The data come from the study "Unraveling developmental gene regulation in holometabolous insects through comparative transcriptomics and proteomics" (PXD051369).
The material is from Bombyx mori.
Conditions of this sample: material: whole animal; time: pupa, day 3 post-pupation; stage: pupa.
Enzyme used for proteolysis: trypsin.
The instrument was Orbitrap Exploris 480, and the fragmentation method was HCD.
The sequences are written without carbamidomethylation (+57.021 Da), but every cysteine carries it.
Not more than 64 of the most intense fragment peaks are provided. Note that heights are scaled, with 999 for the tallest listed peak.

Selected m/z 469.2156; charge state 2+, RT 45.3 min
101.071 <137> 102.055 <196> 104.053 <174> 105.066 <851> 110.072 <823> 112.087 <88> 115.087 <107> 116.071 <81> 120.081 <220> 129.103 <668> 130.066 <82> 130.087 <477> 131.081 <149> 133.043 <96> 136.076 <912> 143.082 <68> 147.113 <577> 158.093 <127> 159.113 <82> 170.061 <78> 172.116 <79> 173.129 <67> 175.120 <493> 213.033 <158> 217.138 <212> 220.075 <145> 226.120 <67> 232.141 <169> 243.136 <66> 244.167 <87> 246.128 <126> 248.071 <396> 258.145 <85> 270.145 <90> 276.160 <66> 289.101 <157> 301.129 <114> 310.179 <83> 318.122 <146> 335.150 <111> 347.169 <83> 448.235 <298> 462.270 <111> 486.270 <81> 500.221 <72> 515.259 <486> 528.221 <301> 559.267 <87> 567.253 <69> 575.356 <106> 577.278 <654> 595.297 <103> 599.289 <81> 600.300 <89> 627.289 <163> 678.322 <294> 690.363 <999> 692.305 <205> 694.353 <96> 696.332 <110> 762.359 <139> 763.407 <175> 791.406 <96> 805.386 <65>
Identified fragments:
* 175.120 = y1 +R
* 335.150 = y2 +C
* 448.235 = y3 +L
* 577.278 = y4 +E
* 690.363 = y5 +L
* 248.071 = b2 +SC
* 158.093 = y1-NH3
* 318.122 = y2-NH3
* 559.267 = y4-H2O
* 220.075 = a2
* 102.055 = Imm-E
* 112.087 = Imm-R-NH3
* 133.043 = Imm-C(cam)
Candidates, best first: {"SCLELCR": 0.99}
PTMs: only the fixed ones
Formula: C36H64N12O13S2
Calculated mass: 936.4157 Da
Precursor mass error: +1.0 ppm
Backbone bonds with an ion: 5 of 6
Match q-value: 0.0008
Observed mass: 936.417 Da